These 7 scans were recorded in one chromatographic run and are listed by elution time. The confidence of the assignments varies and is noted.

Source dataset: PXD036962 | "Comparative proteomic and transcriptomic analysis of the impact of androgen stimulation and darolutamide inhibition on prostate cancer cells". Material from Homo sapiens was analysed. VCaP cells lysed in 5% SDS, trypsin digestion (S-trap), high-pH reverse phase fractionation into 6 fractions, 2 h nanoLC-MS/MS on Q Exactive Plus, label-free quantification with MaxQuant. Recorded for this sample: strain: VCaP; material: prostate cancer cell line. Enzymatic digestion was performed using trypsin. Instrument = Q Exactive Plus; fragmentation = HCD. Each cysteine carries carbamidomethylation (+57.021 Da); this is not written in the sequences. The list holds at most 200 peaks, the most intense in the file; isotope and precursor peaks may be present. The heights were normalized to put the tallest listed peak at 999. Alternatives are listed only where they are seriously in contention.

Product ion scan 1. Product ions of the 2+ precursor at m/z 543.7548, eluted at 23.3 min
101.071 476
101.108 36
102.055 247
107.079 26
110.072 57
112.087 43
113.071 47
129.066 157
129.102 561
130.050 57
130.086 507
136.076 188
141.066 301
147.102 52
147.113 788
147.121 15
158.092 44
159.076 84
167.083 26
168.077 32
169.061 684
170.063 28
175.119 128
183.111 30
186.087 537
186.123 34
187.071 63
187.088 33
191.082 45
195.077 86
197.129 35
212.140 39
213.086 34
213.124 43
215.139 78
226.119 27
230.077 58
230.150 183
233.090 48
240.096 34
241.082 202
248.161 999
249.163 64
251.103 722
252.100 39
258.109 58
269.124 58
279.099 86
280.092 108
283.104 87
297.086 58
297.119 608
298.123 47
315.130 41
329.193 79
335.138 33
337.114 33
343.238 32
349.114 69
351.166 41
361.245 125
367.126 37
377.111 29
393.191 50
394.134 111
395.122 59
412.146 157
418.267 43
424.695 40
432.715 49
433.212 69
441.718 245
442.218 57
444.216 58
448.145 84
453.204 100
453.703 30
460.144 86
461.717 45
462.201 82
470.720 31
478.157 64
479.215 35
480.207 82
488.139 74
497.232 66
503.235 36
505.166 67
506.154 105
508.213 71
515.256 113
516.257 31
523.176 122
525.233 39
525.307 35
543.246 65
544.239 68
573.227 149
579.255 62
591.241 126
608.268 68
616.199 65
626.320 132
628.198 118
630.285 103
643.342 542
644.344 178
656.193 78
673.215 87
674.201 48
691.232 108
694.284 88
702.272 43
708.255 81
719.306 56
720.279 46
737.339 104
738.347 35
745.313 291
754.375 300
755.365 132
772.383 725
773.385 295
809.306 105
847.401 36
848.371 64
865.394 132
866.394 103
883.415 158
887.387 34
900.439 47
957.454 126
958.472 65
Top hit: EGQED[-18.0106]QGLTK (prob. 90%)
Mods: dehydration on D5 | Error: -3.6 ppm | Backbone bonds with an ion: 7 of 9 | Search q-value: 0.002
Peak identities: 101.071 = Imm-Q, 101.108 = Imm-K, 102.055 = a1, 129.102 = y1-H2O, 130.086 = y1-NH3, 147.113 = y1, 158.092 = internal GQ-CO, 159.076 = a2, 169.061 = b2-H2O, 170.063 = b2-H2O isotope, 186.087 = internal GQ, 187.071 = b2, 187.088 = internal GQ isotope, 197.129 = internal LT-H2O, 215.139 = internal LT, 230.150 = y2-H2O, 240.096 = internal QE-H2O, 248.161 = y2, 249.163 = y2 isotope, 258.109 = internal QE, 283.104 = internal D[-18.0106]QG, 297.119 = b3-H2O, 298.123 = b3-H2O isotope, 315.130 = b3, 343.238 = y3-H2O, 361.245 = y3, 412.146 = internal GQED[-18.0106], 418.267 = y4, 441.718 = y8-H2O++, 442.218 = y8-H2O++ isotope, 470.720 = y9-NH3++, 523.176 = b5-H2O, 626.320 = y6-NH3, 643.342 = y6, 644.344 = y6 isotope, 708.255 = b7-H2O, 754.375 = y7-H2O, 755.365 = y7-NH3, 772.383 = y7, 773.385 = y7 isotope, 883.415 = y8-NH3, 900.439 = y8

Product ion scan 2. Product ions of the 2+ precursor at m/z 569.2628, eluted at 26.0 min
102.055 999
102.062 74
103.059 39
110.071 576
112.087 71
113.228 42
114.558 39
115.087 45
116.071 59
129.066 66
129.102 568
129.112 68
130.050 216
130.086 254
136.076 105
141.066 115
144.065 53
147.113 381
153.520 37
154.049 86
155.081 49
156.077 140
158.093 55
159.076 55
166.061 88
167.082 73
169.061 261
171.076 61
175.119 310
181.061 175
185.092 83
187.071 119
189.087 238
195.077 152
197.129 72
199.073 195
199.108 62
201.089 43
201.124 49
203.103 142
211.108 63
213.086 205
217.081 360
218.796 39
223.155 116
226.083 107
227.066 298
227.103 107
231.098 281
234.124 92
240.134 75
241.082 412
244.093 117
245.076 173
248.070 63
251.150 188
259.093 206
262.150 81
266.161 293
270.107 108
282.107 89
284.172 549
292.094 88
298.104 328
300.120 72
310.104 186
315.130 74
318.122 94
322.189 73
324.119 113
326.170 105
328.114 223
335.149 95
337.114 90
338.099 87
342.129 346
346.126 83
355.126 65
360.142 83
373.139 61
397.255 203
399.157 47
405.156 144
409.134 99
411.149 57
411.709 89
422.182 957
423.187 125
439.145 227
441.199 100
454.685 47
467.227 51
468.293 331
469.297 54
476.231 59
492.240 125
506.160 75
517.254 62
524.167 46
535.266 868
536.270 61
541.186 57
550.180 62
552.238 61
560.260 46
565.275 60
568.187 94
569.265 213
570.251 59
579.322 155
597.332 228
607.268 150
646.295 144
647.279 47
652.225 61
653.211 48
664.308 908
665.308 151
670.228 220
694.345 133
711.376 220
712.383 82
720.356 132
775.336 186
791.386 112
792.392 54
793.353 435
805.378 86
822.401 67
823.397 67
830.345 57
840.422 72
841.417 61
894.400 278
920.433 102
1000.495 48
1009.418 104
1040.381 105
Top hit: EGEE[-18.0106]NEALHK (prob. 70%); else EGE[-18.0106]ENEALHK (prob. 15%)
Peak identities for the first candidate: 102.055 = a1, 103.059 = a1 isotope, 110.071 = Imm-H, 129.102 = y1-H2O, 130.086 = y1-NH3, 147.113 = y1, 159.076 = a2, 169.061 = b2-H2O, 187.071 = b2, 266.161 = y2-H2O, 284.172 = y2, 298.104 = b3-H2O, 315.130 = internal NEA, 322.189 = internal ALH, 337.114 = internal EE[-18.0106]N-H2O, 355.126 = internal EE[-18.0106]N, 397.255 = y3, 409.134 = b4-H2O, 411.709 = y7++, 467.227 = y8-H2O++, 468.293 = y4, 469.297 = y4 isotope, 476.231 = y8++, 524.167 = b5-NH3, 541.186 = b5, 560.260 = parent-H2O++, 569.265 = parent++, 579.322 = y5-H2O, 597.332 = y5, 652.225 = b6-H2O, 653.211 = b6-NH3, 670.228 = b6, 694.345 = y6-NH3, 711.376 = y6, 712.383 = y6 isotope, 805.378 = y7-NH3, 822.401 = y7, 823.397 = y7 isotope

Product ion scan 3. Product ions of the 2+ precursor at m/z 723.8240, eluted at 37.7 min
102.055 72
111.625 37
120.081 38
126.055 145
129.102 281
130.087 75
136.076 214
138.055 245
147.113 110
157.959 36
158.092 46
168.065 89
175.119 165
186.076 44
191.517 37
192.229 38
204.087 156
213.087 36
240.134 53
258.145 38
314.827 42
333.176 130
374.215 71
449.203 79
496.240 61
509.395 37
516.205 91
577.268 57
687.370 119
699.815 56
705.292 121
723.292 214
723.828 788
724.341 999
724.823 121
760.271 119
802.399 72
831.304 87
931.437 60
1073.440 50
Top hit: [+27.9949]-SREDEDALEQAR (prob. 70%); else S[+27.9949]REDEDALEQAR (prob. 5%); else anything else (prob. 25%)
Peak identities for the first candidate: 102.055 = Imm-E, 158.092 = y1-NH3, 175.119 = y1, 374.215 = y3, 516.205 = b4, 687.370 = y6, 723.828 = parent++, 760.271 = b6, 802.399 = y7, 831.304 = b7, 931.437 = y8, 1073.440 = b9

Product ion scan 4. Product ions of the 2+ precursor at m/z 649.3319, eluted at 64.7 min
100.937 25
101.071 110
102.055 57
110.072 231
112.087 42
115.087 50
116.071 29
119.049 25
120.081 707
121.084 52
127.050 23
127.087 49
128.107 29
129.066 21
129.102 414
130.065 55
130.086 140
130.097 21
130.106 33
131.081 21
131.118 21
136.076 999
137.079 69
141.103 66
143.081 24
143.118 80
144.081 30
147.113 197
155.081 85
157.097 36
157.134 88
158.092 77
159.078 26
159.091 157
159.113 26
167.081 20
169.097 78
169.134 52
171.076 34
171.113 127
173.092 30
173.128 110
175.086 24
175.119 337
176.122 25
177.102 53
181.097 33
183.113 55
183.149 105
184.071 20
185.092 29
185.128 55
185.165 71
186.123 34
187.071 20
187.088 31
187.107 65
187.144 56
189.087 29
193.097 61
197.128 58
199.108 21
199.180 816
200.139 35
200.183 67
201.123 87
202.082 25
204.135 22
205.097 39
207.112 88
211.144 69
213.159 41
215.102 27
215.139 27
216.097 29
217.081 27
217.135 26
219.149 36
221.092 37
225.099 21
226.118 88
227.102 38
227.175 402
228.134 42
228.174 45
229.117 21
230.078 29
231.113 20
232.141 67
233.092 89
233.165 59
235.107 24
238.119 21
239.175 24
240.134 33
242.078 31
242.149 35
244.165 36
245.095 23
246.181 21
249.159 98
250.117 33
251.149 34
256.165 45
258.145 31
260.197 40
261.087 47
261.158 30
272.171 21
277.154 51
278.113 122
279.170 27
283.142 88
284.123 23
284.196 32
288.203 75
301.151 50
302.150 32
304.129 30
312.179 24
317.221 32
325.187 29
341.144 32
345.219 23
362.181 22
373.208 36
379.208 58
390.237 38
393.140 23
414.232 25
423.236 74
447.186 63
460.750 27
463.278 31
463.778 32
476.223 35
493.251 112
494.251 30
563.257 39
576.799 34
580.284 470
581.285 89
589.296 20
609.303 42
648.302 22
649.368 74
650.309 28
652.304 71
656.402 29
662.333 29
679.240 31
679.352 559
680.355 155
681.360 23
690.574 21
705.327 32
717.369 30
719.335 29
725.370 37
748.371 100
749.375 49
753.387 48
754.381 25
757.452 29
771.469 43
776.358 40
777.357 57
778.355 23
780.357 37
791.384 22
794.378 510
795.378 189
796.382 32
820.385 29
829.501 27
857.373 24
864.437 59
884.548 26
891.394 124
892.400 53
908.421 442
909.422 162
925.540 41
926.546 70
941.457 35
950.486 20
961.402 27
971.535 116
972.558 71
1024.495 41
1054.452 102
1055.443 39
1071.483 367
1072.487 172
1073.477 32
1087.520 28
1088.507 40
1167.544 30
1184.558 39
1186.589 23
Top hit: LLYNN[+0.9840]VSNFGR (prob. 99%)
Mods: deamidation on N5 | Error: +2.3 ppm | Backbone bonds with an ion: 10 of 10 | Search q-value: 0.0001
Peak identities: 112.087 = Imm-R-NH3, 120.081 = Imm-F, 121.084 = Imm-F isotope, 136.076 = Imm-Y, 137.079 = Imm-Y isotope, 158.092 = y1-NH3, 159.113 = internal VS-CO, 169.097 = internal VS-H2O, 175.119 = y1, 176.122 = y1 isotope, 177.102 = internal FG-CO, 184.071 = internal SN-H2O, 187.107 = internal VS, 199.180 = a2, 200.183 = a2 isotope, 202.082 = internal SN, 205.097 = internal FG, 215.102 = internal N[+0.9840]V, 227.175 = b2, 230.078 = internal NN[+0.9840], 232.141 = y2, 249.159 = internal LY-CO, 250.117 = internal YN-CO, 277.154 = internal LY, 278.113 = internal YN, 283.142 = internal VSN-H2O, 301.151 = internal VSN, 362.181 = y3-NH3, 379.208 = y3, 390.237 = b3, 393.140 = internal YNN[+0.9840], 476.223 = y4-NH3, 493.251 = y4, 494.251 = y4 isotope, 563.257 = y5-NH3, 580.284 = y5, 581.285 = y5 isotope, 679.352 = y6, 680.355 = y6 isotope, 681.360 = y6 2nd isotope, 777.357 = y7-NH3, 778.355 = y7-NH3 isotope, 794.378 = y7, 795.378 = y7 isotope, 796.382 = y7 2nd isotope, 891.394 = y8-NH3, 892.400 = y8-NH3 isotope, 908.421 = y8, 909.422 = y8 isotope, 1054.452 = y9-NH3, 1071.483 = y9, 1072.487 = y9 isotope, 1167.544 = y10-NH3, 1184.558 = y10

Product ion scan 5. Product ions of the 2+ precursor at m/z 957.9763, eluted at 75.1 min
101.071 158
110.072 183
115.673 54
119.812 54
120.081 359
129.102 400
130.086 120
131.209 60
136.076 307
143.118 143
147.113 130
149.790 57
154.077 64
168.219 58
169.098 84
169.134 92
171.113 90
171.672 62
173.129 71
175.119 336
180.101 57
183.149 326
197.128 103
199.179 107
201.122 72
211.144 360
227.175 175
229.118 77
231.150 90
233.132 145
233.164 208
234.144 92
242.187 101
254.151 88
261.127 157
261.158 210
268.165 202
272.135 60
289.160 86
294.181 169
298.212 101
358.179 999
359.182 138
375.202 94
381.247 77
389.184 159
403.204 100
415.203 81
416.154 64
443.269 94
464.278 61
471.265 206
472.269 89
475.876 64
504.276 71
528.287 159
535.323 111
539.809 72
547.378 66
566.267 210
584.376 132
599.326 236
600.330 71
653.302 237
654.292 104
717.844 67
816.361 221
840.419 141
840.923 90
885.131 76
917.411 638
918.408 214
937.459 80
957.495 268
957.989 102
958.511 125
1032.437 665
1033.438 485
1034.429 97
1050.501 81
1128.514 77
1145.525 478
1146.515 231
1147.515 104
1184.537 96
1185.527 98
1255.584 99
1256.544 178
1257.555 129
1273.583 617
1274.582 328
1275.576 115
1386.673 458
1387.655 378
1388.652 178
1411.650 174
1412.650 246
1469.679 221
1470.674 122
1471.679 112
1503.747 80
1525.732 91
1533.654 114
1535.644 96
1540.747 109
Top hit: GLPLM[+15.9949]IQIDTYSYNNR via the M+1 peak (prob. 99%)
Mods: oxidation on M5 | Backbone bonds with an ion: 14 of 15 | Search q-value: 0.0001
Peak identities: 101.071 = Imm-Q, 136.076 = Imm-Y, 143.118 = a2, 171.113 = b2, 175.119 = y1, 268.165 = b3, 272.135 = y2-NH3, 289.160 = y2, 358.179 = internal PLM[+15.9949], 359.182 = internal PLM[+15.9949] isotope, 381.247 = b4, 389.184 = internal M[+15.9949]IQ, 403.204 = y3, 471.265 = internal LPLM[+15.9949], 472.269 = internal LPLM[+15.9949] isotope, 528.287 = b5, 566.267 = y4, 599.326 = internal PLM[+15.9949]IQ, 600.330 = internal PLM[+15.9949]IQ isotope, 653.302 = y5, 816.361 = y6, 917.411 = y7, 918.408 = y7 isotope, 1032.437 = y8, 1033.438 = y8 isotope, 1145.525 = y9, 1255.584 = y10-H2O, 1256.544 = y10-NH3, 1257.555 = y10-NH3 isotope, 1273.583 = y10, 1274.582 = y10 isotope, 1275.576 = y10 2nd isotope, 1386.673 = y11

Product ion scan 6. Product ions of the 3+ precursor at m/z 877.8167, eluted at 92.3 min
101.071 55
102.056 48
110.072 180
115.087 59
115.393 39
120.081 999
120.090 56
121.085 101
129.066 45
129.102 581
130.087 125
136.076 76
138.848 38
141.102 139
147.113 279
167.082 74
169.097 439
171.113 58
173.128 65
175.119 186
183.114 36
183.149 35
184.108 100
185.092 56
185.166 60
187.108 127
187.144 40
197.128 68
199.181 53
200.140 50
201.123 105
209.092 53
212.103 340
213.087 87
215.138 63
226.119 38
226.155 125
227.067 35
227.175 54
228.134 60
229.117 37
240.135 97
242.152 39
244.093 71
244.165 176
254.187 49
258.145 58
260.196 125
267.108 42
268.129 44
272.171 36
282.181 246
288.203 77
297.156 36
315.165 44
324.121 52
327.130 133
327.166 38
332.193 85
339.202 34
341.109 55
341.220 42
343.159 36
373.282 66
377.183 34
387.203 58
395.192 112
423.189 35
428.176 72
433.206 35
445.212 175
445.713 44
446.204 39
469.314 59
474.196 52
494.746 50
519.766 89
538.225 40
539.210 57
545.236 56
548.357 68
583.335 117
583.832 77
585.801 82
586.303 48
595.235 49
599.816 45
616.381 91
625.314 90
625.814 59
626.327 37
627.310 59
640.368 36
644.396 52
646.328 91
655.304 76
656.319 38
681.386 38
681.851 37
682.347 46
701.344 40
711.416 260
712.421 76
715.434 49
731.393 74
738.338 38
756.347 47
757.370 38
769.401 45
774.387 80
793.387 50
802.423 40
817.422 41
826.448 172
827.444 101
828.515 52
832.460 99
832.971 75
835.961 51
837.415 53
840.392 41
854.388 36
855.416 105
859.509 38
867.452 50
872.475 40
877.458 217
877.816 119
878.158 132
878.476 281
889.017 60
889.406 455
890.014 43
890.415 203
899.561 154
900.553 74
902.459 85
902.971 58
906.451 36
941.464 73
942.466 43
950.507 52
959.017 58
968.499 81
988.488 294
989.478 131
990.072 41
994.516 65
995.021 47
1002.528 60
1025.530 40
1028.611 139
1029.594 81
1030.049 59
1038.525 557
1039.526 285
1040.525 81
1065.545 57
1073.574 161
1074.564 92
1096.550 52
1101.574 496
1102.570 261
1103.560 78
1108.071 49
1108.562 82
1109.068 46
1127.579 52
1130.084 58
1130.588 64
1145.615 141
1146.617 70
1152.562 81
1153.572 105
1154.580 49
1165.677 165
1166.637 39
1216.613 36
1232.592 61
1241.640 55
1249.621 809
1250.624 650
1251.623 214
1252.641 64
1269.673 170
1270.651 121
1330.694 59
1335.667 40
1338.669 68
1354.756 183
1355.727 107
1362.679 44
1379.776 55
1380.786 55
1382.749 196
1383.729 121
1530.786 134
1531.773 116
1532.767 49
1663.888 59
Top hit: SKDD[-18.0106]QVTVIGAGVTLHEALAAAELLK (prob. 40%); else SKD[-18.0106]DQVTVIGAGVTLHEALAAAELLK (prob. 40%); else S[-18.0106]KDDQVTVIGAGVTLHEALAAAELLK (prob. 10%)
Peak identities for the first candidate: 101.071 = Imm-Q, 102.056 = Imm-E, 110.072 = Imm-H, 129.102 = y1-H2O, 130.087 = y1-NH3, 147.113 = y1, 187.144 = y3++, 260.196 = y2, 373.282 = y3, 428.176 = b4, 538.225 = b5-H2O, 539.210 = b5-NH3, 583.335 = y11++, 583.832 = y11++ isotope, 627.310 = a6, 644.396 = y6, 655.304 = b6, 681.386 = y13-H2O++, 715.434 = y7, 738.338 = b7-H2O, 756.347 = b7, 802.423 = b16++, 828.515 = y8, 832.460 = y17++, 837.415 = b8-H2O, 855.416 = b8, 877.816 = parent+++, 878.158 = parent+++ isotope, 889.017 = y18++, 899.561 = y9, 902.459 = b18++, 950.507 = b9-H2O, 959.017 = b19++, 968.499 = b9, 994.516 = b20++, 995.021 = b20++ isotope, 1025.530 = b10, 1028.611 = y10, 1029.594 = y21-H2O++, 1030.049 = b21++, 1065.545 = b22++, 1096.550 = b11, 1130.084 = b23++, 1130.588 = b23++ isotope, 1153.572 = b12, 1154.580 = b12 isotope, 1165.677 = y11, 1335.667 = b14-H2O, 1379.776 = y13, 1380.786 = y13 isotope

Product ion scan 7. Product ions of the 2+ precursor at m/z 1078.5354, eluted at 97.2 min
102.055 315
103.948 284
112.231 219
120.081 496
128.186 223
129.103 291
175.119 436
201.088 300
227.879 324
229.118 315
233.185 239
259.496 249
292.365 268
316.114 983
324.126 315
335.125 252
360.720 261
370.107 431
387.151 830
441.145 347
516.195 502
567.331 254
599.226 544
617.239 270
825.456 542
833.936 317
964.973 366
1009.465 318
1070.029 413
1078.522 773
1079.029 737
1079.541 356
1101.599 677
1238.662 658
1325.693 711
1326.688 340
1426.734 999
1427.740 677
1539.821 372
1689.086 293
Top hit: [+27.9949]-TGEAETITSHYLFALGVYR (prob. 90%)
Mods: formylation on the N-terminus | Error: -1.1 ppm | Backbone bonds with an ion: 10 of 18 | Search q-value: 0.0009
Peak identities: 102.055 = a1, 120.081 = Imm-F, 175.119 = y1, 201.088 = internal EA, 316.114 = b3, 387.151 = b4, 516.195 = b5, 599.226 = b6-H2O, 617.239 = b6, 825.456 = y7, 1070.029 = parent-NH3++, 1101.599 = y9, 1238.662 = y10, 1325.693 = y11, 1326.688 = y11 isotope, 1426.734 = y12, 1427.740 = y12 isotope, 1539.821 = y13